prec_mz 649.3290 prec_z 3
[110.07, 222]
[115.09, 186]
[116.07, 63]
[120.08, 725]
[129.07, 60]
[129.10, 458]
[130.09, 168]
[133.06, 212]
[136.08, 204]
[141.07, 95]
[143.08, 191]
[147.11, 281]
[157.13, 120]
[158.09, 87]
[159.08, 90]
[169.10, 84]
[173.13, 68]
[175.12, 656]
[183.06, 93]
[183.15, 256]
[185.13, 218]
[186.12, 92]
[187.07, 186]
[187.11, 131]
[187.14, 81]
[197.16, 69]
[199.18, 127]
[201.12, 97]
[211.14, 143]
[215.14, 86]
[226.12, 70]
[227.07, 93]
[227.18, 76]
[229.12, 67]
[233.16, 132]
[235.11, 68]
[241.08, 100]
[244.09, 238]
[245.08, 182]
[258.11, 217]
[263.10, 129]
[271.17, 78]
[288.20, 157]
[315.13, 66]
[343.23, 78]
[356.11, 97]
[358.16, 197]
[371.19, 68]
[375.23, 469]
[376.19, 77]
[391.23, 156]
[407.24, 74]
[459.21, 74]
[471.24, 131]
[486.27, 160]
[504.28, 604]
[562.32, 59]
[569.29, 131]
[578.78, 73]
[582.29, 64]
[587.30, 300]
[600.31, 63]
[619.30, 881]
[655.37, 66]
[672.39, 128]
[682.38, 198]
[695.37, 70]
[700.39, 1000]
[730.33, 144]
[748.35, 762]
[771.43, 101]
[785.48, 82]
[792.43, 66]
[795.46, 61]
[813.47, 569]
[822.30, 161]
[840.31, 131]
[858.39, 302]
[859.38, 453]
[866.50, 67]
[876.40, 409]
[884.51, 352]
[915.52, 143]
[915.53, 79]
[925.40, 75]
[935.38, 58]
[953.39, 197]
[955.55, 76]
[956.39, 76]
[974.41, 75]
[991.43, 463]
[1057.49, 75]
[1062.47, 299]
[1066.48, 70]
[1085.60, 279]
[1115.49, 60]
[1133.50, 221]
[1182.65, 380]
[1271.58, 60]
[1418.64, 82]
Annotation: y1 = 175.12, y2 = 288.20, y3 = 375.23, y4 = 504.28, y5 = 619.30, y6 = 748.35, y7 = 876.40, y8 = 991.43, y9 = 1062.47, y10 = 1133.50, b3 = 343.23, b5 = 587.30, b6 = 700.39, b7 = 813.47, b7^2 = 407.24, b8 = 884.51, b9 = 955.55, y1-NH3 = 158.09, y2-NH3 = 271.17, y4-H2O = 486.27, y6-H2O = 730.33, y7-H2O = 858.39, y7-NH3 = 859.38, y8-NH3 = 974.41, y10-H2O = 1115.49, b5-H2O = 569.29, b6-H2O = 682.38, b7-H2O = 795.46, b8-H2O = 866.50, a6 = 672.39, a7 = 785.48, int. AA-CO = 115.09, int. AA = 143.08, int. LA-CO = 157.13, int. AD-CO = 159.08, int. SL-CO = 173.13, int. LA = 185.13, int. AD = 187.07, int. TI-CO = 187.14, int. IL-CO = 199.18, int. SL = 201.12, int. TI = 215.14, int. DE-H2O = 227.07, int. IL = 227.18, int. ID = 229.12, int. DQ = 244.09, int. DE = 245.08, int. QE = 258.11, int. ADQ = 315.13, int. IDE = 358.16, int. LAAD = 371.19, int. TIDE = 459.21, int. IDEI = 471.24
Top hit: KTIDEILAADQEDESLR
Match confidence: 0.99
Elemental formula: C81H136N22O33
Mass error: +0.6 ppm
Matched intensity: 65%
Neutral mass: 1944.965 Da
Specificity: one end was not made by the enzyme

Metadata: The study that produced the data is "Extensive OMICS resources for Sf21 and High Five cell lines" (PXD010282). The study's record names Spodoptera frugiperda and Trichoplusia ni. Conditions of this sample: strain: Sf21; material: cells; extract: tryptic peptides, high pH reversed-phase prefractionated; method: MaxQuant Andromeda peak list, HCD FTMS. Proteolysis: trypsin. Peaks come from MaxQuant's processed lists, in which most multiply charged fragments are given as 1+.